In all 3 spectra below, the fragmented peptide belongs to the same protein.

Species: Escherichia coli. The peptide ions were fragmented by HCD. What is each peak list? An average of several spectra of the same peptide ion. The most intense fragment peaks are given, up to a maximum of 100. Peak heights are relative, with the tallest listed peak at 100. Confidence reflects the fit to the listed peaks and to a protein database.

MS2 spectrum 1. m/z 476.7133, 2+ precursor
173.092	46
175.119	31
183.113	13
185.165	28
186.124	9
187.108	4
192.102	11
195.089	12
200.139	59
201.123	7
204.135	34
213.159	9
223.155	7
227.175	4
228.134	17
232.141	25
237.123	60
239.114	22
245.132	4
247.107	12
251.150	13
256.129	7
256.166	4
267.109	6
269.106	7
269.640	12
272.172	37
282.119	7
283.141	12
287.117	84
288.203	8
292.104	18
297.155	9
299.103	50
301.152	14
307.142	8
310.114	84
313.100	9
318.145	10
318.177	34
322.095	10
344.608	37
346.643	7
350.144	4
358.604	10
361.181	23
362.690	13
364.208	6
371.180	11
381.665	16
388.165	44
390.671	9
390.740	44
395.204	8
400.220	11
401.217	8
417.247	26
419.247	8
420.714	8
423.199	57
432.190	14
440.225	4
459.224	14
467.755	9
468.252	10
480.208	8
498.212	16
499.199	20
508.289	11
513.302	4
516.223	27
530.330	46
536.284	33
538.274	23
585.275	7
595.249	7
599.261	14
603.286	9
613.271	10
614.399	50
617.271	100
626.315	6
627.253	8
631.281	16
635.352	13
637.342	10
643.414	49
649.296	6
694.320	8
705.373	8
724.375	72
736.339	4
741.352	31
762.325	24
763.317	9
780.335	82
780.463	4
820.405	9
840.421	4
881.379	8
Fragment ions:
  173.092 b2
  269.106 y2-H2O
  287.117 y2
  318.145 b3-H2O
  381.665 y6-H2O(2+)
  388.165 y3
  390.671 y6(2+)
  432.190 y7-H2O(2+)
  498.212 y4-H2O
  499.199 y4-NH3
  516.223 y4
  599.261 y5-H2O
  617.271 y5
  762.325 y6-H2O
  763.317 y6-H2O 13C
  780.335 y6
  881.379 y7
Best hit: ATYTQTHM (0.99)

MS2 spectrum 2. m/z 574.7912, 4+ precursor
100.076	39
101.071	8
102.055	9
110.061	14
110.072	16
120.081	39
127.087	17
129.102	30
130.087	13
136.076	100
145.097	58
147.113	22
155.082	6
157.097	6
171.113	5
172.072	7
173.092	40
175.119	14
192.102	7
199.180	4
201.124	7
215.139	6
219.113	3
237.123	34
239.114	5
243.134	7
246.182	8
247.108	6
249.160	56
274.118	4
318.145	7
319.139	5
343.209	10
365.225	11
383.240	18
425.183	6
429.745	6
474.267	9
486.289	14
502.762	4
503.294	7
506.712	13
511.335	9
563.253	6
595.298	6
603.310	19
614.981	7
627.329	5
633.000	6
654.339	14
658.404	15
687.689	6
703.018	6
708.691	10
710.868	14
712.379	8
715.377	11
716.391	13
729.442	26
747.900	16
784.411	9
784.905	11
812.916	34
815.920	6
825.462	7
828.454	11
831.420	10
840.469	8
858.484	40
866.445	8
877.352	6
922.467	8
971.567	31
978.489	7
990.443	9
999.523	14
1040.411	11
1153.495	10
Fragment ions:
  101.071 Q immonium
  102.055 E immonium
  110.072 H immonium
  120.081 F immonium
  129.102 y1-H2O
  130.087 y1-NH3
  136.076 Y immonium
  145.097 a2
  147.113 y1
  155.082 b2-H2O
  173.092 b2
  215.139 int(IE-CO)
  219.113 int(AF)
  239.114 int(TH)
  243.134 int(IE)
  246.182 y2
  318.145 b3-H2O
  365.225 y6(2+)
  383.240 y3
  429.745 y7(2+)
  486.289 y8(2+)
  503.294 int(FIIE)
  511.335 y4
  654.339 y16(3+)
  658.404 y5
  708.691 y17(3+)
  729.442 y6
  815.920 y13(2+)
  840.469 y7-H2O
  858.484 y7
  866.445 y14(2+)
  971.567 y8
Best hit: ATYTQTHM[Oxidation]DFIIEAFKHVK (0.99)

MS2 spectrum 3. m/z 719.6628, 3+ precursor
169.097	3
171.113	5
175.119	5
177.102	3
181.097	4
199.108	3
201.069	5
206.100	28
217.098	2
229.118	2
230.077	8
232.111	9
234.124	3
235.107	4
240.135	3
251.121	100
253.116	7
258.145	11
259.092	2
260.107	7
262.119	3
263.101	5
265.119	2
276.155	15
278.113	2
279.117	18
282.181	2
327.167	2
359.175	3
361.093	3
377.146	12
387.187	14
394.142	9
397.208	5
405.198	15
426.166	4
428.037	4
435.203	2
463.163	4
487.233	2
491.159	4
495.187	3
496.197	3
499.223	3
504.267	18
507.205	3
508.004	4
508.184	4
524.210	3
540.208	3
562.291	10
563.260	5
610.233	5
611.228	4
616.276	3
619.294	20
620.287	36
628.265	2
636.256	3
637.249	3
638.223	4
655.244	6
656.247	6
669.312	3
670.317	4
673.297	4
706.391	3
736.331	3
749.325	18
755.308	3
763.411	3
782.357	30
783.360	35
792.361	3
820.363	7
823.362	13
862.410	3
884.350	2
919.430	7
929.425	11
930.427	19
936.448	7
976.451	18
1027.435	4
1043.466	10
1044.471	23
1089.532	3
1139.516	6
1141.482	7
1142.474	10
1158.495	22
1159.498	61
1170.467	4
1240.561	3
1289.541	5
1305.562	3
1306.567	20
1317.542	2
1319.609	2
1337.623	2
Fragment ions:
  175.119 y1
  232.111 a2
  260.107 b2
  359.175 b3
  435.203 y3
  487.233 b4
  563.260 y5
  616.276 b5
  620.287 y6
  669.312 y13(2+)
  673.297 b6
  749.325 y7
  792.361 a7
  820.363 b7
  862.410 y8
  919.430 y9
  976.451 y10
  1139.516 y11
  1240.561 y12
  1319.609 y13-H2O
  1337.623 y13
Best hit: C[Carbamidomethyl]VVQEGFPTYGGLEGGAMER (0.99)

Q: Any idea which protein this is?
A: Tryptophanase (tnaA, P0A853).

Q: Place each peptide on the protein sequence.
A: CVVQEGFPTYGGLEGGAMER (298-317), ATYTQTHM (425-432), ATYTQTHMDFIIEAFKHVK (425-443).

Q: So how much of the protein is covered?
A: Sequence coverage: 39/471 residues, 8%.